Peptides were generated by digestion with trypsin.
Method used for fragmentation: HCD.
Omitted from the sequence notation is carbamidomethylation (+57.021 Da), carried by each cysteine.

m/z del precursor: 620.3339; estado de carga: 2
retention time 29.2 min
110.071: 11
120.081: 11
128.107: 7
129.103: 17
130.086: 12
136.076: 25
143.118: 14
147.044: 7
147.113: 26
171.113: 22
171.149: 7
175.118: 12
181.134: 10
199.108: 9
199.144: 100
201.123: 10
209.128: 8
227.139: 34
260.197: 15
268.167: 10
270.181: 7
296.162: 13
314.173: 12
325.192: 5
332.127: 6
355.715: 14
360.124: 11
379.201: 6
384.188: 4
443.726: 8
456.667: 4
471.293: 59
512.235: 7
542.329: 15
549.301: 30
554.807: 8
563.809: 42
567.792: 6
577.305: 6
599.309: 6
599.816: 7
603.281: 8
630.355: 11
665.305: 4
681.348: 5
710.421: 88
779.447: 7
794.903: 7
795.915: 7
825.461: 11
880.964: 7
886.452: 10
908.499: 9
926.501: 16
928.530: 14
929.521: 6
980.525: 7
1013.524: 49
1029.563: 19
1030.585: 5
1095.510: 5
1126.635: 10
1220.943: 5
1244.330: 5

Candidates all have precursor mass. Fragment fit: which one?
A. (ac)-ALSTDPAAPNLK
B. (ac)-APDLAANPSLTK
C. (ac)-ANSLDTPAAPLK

Answer: A
Matches among the b and y ions: 12 for A, 3 for B and 3 for C.

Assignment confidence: 99%
Fragment matches:
y1-H2O: 129.10
y1-NH3: 130.09
y1: 147.11
a2: 199.14
int LS: 201.12
b2-H2O: 209.13
b2: 227.14
y2: 260.20
b3-H2O: 296.16
b3: 314.17
y7++: 355.72
y4: 471.29
b5-H2O: 512.24
y5: 542.33
y11-H2O++: 554.81
y11++: 563.81
y7: 710.42
y8: 825.46
y9-H2O: 908.50
y9: 926.50
y10: 1013.52